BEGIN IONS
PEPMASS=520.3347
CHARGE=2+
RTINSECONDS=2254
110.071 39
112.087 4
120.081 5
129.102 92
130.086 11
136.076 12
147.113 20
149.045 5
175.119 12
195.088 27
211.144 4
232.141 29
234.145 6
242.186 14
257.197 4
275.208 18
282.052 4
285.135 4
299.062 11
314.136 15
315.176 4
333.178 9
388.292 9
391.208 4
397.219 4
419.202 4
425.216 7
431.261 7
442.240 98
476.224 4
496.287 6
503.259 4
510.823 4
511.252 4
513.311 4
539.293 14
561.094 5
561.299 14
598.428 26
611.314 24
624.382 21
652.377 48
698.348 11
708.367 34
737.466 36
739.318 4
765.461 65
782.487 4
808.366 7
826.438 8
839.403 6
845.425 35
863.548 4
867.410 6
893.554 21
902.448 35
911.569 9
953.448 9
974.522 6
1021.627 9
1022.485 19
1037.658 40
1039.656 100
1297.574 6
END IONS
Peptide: RVADPILKK
ID confidence: almost certain
Modified residues: none
Molecular formula: C47H86N14O12
Precursor error: -0.1 ppm
Explained intensity: 52%
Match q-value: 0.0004
Measured neutral mass: 1038.655 Da
Peak annotations: {"147.113": "y1", "275.208": "y2", "388.292": "y3", "598.428": "y5", "442.240": "b4", "539.293": "b5", "652.377": "b6", "765.461": "b7", "893.554": "b8", "129.102": "y1-18", "130.086": "y1-17", "257.197": "y2-18", "425.216": "b4-17", "624.382": "a6", "737.466": "a7", "1039.656": "parent", "112.087": "imm. R-17"}

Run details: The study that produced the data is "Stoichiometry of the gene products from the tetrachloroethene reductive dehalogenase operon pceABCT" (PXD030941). Digestion enzyme: trypsin. Instrument = Orbitrap Exploris 480.